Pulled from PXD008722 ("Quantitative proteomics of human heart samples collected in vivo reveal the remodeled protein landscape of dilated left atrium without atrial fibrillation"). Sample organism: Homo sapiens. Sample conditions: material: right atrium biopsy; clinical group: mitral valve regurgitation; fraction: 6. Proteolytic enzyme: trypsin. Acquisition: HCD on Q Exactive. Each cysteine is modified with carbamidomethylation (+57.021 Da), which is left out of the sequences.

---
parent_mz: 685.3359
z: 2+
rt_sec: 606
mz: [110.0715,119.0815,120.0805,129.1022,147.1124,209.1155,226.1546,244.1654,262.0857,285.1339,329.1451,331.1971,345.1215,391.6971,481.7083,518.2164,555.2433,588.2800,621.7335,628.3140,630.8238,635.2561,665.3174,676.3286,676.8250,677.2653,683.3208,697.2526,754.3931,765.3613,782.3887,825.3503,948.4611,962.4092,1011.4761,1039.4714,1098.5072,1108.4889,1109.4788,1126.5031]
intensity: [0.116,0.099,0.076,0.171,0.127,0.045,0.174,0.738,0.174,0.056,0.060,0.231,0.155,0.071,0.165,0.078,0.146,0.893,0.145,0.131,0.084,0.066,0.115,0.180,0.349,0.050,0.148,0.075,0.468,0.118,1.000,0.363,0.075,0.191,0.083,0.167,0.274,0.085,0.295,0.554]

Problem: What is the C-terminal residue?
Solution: The residue is lysine (K).

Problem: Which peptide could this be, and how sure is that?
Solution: NPSRNNVPCSPK (confidence 99%)

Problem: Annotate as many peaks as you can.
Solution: b7 = 782.3887 | y5 = 588.2800 | y2 = 244.1654 | b10 = 1126.5031 | a7 = 754.3931 | p-NH3++ = 676.8250 | b10-NH3 = 1109.4788 | a10 = 1098.5072 | y3 = 331.1971 | p-H2O++ = 676.3286 | y2-H2O = 226.1546 | y1-H2O = 129.1022 | b9 = 1039.4714 | int. PCS = 345.1215 | b6 = 683.3208 | b10-NH3++ = 555.2433 | y11++ = 628.3140 | y1 = 147.1124 | b7-NH3 = 765.3613 | b10-H2O = 1108.4889 | a9 = 1011.4761 | b7++ = 391.6971